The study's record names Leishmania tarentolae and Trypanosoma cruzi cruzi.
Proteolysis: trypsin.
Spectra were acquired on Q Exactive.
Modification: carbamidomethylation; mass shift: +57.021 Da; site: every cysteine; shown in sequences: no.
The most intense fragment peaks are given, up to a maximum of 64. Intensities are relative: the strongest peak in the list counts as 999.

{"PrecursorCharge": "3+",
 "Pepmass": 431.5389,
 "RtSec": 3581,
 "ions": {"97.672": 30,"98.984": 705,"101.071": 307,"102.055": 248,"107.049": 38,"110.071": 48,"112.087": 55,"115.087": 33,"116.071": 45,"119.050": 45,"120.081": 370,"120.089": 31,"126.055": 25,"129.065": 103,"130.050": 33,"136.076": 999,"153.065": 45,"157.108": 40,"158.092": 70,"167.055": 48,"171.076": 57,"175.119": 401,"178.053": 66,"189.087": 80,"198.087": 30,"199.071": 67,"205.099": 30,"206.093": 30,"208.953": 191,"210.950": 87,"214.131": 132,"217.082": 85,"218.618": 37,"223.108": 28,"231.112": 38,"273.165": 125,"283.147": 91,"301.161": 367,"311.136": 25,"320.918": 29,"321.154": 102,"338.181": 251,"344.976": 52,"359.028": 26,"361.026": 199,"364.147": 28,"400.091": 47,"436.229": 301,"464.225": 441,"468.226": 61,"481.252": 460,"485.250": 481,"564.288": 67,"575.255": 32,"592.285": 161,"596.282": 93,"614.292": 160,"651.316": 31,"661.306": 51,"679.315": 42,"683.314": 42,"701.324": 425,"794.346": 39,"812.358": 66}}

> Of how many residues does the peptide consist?
Number of residues: 10.

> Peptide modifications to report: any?
No, there is none to report.

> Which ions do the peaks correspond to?
101.071 = Imm-Q, 102.055 = Imm-E, 112.087 = Imm-R-NH3, 120.081 = Imm-F, 136.076 = Imm-Y, 157.108 = y1-H2O, 158.092 = y1-NH3, 175.119 = y1, 189.087 = int(SE-CO), 199.071 = int(SE-H2O), 214.131 = b2, 217.082 = int(SE), 273.165 = a3, 301.161 = b3, 311.136 = int(FY), 321.154 = y2-NH3, 338.181 = y2, 364.147 = int(SEF), 436.229 = a4, 464.225 = b4, 468.226 = y3-NH3, 485.250 = y3, 564.288 = a5, 575.255 = b5-NH3, 592.285 = b5, 596.282 = y4-H2O, 614.292 = y4, 651.316 = a6, 661.306 = b6-H2O, 679.315 = b6, 683.314 = y5-H2O, 701.324 = y5, 812.358 = y6-NH3

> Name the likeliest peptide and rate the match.
RGSYQSEFYR [very strong, 99%]

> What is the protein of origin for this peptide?
pyruvate dehydrogenase (acetyl-transferring) (LtaPh_1813400, A0A640KF87, Leishmania tarentolae), residues 226 to 235.

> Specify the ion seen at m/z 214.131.
The ion b2 accounts for m/z 214.131: the first 2 residues (RG), charge 1+.